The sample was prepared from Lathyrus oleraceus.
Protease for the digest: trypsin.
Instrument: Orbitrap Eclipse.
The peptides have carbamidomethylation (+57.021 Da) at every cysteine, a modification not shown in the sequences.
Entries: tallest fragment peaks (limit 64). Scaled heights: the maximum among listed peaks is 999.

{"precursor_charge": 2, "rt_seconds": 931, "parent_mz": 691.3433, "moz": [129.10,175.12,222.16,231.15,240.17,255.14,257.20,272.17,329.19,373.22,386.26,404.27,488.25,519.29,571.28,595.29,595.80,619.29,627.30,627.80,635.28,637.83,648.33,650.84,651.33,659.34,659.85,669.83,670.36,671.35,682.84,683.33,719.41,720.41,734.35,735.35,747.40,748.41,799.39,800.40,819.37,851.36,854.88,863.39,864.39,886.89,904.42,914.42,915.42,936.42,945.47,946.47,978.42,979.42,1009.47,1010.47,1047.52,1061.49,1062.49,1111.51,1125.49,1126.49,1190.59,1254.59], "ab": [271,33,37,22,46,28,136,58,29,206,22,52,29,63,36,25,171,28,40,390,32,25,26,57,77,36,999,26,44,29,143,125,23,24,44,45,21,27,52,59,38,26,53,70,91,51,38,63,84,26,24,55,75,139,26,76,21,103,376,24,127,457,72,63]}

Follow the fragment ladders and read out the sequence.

Converting the precursor at m/z 691.3433 (2+) to neutral mass gives 1380.672 Da.

Reading from the C-terminal end, the y series starts at water plus a proton (19.018):
y1 175.12: +156.10 = R
y2 272.17: +97.05 = P
y3 373.22: +101.05 = T
y4 488.25: +115.03 = D
y5 635.28: +147.03 = M(+15.99)
y6 734.35: +99.07 = V
y7 863.39: +129.04 = E
y8 978.42: +115.03 = D
y9 1125.49: +147.07 = F
Remaining mass between the last y ion and MH+: 256.19 = a gap consistent with K + K

b series, reading in from the N-terminus, initial value a proton (1.007):
b2 257.20: +256.19 = a gap consistent with K + K
b3 404.27: +147.07 = F
b4 519.29: +115.02 = D
b5 648.33: +129.04 = E
b6 747.40: +99.07 = V
b8 1009.47: +262.07 = maybe D + M(+15.99), or M + M; order not shown
Last b ion to MH+ minus water: 354.20 = residues not identified by this step

The steps fix {256.19}FDEVM[+15.9949]DTPR, where a mass stands for residues that they leave open.

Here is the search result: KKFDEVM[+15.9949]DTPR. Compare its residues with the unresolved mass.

KK accounts for the 256.19 gap (calc. 256.190).
Its calculated mass is 1380.671 Da, and the precursor gives 1380.672.

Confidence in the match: 99%
Marked peaks:
mz,ion
175.12,y1+
240.17,b2-NH3+
255.14,y2-NH3+
257.20,b2+
272.17,y2+
373.22,y3+
386.26,b3-H2O+
404.27,b3+
488.25,y4+
519.29,b4+
571.28,y5-CH4SO+
595.29,y10-CH4SO++
627.30,y10++
635.28,y5+
648.33,b5+
659.34,p-CH4SO++
670.36,y6-CH4SO+
719.41,a6+
734.35,y6+
747.40,b6+
799.39,y7-CH4SO+
863.39,y7+
914.42,y8-CH4SO+
945.47,b8-CH4SO+
978.42,y8+
1009.47,b8+
1061.49,y9-CH4SO+
1125.49,y9+